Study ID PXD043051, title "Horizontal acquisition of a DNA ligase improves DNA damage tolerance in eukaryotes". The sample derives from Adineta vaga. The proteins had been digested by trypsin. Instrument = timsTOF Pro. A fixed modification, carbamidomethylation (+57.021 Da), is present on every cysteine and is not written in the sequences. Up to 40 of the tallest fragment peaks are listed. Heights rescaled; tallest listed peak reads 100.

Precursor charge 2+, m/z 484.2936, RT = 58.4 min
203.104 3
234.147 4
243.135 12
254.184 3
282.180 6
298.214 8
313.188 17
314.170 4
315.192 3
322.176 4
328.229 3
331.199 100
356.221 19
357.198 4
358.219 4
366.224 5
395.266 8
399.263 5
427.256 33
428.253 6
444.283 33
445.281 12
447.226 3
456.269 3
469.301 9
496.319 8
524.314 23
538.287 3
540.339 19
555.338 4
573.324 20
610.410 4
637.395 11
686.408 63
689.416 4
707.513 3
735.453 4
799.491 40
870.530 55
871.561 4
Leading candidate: PAILEIPSK
Conf.: 99%
Runners-up: none
Precursor error: -2.4 ppm
Explained intensity: 81%
Bonds covered: 7 of 8
Precursor neutral mass: 966.573 Da
Termini: one end was not made by the enzyme
Fragment matches:
203.104 3 none
234.147 4 y2
243.135 12 int. LE
254.184 3 a3
282.180 6 b3
298.214 8 int. AIL
313.188 17 y3-H2O
314.170 4 y3-NH3
315.192 3 none
322.176 4 none
328.229 3 none
331.199 100 y3
356.221 19 int. ILE
357.198 4 none
358.219 4 none
366.224 5 none
395.266 8 b4
399.263 5 none
427.256 33 y4-NH3
428.253 6 none
444.283 33 y4
445.281 12 none
447.226 3 none
456.269 3 none
469.301 9 int. ILEI
496.319 8 none
524.314 23 b5
538.287 3 none
540.339 19 none
555.338 4 none
573.324 20 y5
610.410 4 none
637.395 11 b6
686.408 63 y6
689.416 4 none
707.513 3 none
735.453 4 none
799.491 40 y7
870.530 55 y8
871.561 4 none